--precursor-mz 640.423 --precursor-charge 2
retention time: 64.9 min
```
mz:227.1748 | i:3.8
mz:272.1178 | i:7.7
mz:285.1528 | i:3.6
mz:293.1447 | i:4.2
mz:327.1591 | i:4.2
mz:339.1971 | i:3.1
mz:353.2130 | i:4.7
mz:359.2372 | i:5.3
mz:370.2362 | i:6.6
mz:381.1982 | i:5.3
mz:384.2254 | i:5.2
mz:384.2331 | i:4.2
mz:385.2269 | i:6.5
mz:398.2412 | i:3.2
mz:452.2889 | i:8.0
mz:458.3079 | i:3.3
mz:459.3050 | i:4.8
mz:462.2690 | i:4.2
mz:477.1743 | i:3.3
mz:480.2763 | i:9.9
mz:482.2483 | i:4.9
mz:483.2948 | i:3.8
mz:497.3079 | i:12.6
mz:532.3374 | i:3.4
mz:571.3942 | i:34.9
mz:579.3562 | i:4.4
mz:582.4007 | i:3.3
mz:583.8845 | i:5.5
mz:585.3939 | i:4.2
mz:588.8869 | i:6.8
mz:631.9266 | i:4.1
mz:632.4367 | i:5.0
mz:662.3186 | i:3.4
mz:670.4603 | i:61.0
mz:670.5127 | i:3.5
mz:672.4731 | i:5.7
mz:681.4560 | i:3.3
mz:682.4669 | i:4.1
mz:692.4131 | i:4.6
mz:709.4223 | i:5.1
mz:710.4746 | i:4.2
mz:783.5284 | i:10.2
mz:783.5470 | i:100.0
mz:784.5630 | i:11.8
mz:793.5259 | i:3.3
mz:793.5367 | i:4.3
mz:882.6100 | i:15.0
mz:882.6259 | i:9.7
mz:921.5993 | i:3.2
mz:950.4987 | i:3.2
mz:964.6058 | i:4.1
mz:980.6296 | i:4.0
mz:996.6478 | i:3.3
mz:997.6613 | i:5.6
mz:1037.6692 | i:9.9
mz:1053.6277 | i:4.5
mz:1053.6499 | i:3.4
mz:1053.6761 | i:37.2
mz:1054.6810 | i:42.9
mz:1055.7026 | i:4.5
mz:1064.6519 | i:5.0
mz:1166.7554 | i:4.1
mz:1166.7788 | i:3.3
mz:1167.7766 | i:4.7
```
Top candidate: unknown

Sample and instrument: The sample was obtained from Candidatus Lokiarchaeum ossiferum. Recorded for this sample: material: formaldehyde-crosslinked cell lysate; treatment: IgG beads (control); extract: immunoprecipitation, on-bead digest. Proteolysis was carried out with trypsin. Instrument: timsTOF HT.